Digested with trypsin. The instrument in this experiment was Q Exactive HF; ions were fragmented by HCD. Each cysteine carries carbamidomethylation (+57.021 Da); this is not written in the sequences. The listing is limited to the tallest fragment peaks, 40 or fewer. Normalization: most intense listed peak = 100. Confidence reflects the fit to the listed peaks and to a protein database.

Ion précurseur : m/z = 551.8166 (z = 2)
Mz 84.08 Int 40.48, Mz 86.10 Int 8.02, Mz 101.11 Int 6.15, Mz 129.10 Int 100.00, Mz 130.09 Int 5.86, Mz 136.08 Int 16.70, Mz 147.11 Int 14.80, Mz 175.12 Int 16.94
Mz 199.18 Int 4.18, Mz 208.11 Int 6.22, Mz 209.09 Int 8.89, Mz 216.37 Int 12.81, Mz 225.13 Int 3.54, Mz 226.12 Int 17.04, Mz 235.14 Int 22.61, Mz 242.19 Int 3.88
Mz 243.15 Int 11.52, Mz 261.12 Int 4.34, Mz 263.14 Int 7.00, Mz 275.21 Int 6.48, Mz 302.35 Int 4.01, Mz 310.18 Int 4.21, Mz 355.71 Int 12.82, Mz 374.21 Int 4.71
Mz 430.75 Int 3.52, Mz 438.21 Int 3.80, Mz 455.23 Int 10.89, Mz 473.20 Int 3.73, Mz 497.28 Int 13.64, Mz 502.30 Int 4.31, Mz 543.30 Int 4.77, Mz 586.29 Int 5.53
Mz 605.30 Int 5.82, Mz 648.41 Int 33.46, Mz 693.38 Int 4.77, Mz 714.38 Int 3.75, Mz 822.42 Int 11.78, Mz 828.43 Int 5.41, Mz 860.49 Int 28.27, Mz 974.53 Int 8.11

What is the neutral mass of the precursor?
1101.619 Da, which is the difference m/z − 1.00728 multiplied by 2.

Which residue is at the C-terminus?
K = lysine.

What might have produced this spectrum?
{"KNPDPYLKK": 0.99}

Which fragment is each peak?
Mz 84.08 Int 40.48 [immonium K-NH3], Mz 86.10 Int 8.02 [immonium L/I], Mz 101.11 Int 6.15 [a1], Mz 129.10 Int 100.00 [y1-H2O], Mz 130.09 Int 5.86 [y1-NH3], Mz 136.08 Int 16.70 [immonium Y], Mz 147.11 Int 14.80 [y1], Mz 175.12 Int 16.94 [n/a]
Mz 199.18 Int 4.18 [n/a], Mz 208.11 Int 6.22 [n/a], Mz 209.09 Int 8.89 [n/a], Mz 216.37 Int 12.81 [n/a], Mz 225.13 Int 3.54 [b2-H2O], Mz 226.12 Int 17.04 [b2-NH3], Mz 235.14 Int 22.61 [n/a], Mz 242.19 Int 3.88 [n/a]
Mz 243.15 Int 11.52 [b2], Mz 261.12 Int 4.34 [n/a], Mz 263.14 Int 7.00 [n/a], Mz 275.21 Int 6.48 [y2], Mz 302.35 Int 4.01 [n/a], Mz 310.18 Int 4.21 [n/a], Mz 355.71 Int 12.82 [n/a], Mz 374.21 Int 4.71 [int. PYL]
Mz 430.75 Int 3.52 [y7 2+], Mz 438.21 Int 3.80 [n/a], Mz 455.23 Int 10.89 [b4], Mz 473.20 Int 3.73 [int. PDPY], Mz 497.28 Int 13.64 [n/a], Mz 502.30 Int 4.31 [int. PYLK], Mz 543.30 Int 4.77 [parent-NH3 2+], Mz 586.29 Int 5.53 [int. PDPYL]
Mz 605.30 Int 5.82 [n/a], Mz 648.41 Int 33.46 [y5], Mz 693.38 Int 4.77 [n/a], Mz 714.38 Int 3.75 [int. PDPYLK], Mz 822.42 Int 11.78 [n/a], Mz 828.43 Int 5.41 [b7], Mz 860.49 Int 28.27 [y7], Mz 974.53 Int 8.11 [y8]

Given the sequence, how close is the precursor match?
Calculation gives m/z 551.8164, hence an error of +0.4 ppm.

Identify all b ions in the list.
b2, b4 and b7.